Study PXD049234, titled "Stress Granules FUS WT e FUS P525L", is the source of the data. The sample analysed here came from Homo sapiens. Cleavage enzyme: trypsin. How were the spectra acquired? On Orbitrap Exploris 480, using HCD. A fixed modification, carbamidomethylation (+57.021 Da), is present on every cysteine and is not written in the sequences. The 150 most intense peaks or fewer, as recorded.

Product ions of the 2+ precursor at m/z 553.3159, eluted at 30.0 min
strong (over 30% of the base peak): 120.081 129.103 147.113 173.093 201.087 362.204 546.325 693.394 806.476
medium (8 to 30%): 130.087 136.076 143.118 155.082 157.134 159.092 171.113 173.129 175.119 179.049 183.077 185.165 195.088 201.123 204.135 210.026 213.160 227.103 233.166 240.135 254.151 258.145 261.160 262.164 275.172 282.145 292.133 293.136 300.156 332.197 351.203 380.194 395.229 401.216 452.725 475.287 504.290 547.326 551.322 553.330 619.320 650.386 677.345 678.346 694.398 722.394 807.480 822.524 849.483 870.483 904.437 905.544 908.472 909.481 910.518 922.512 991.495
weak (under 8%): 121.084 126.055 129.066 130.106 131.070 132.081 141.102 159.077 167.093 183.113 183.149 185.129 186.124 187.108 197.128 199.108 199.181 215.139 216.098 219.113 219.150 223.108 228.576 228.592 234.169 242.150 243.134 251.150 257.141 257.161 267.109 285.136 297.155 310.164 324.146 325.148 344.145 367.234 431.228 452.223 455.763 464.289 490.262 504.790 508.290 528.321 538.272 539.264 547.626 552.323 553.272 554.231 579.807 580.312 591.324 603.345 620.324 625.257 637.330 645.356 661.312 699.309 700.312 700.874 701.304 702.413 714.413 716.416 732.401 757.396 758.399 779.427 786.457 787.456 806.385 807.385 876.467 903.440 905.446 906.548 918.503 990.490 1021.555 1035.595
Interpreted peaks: 120.08: imm(F), 121.08: imm(F) M+1, 129.10: y1-H2O, 130.09: y1-NH3, 130.11: y1-H2O M+1, 147.11: y1, 173.09: a2, 183.08: b2-H2O, 201.09: b2, 257.16: y2-H2O, 258.15: y2-NH3, 275.17: y2, 282.15: b3-H2O, 300.16: b3, 332.20: internal LFA, 362.20: y3, 395.23: b4-H2O, 475.29: y4, 546.33: y5, 547.33: y5 M+1, 693.39: y6, 694.40: y6 M+1, 806.48: y7, 807.48: y7 M+1, 905.54: y8, 906.55: y8 M+1
ID: EAVLFALSQK (secure, 99%)
Modified residues: none
Elemental formula: C51H84N12O15
Monoisotopic mass: 1104.6179 Da
Mass error: -0.6 ppm
Explained intensity: 40%
Bonds covered: 8 of 9
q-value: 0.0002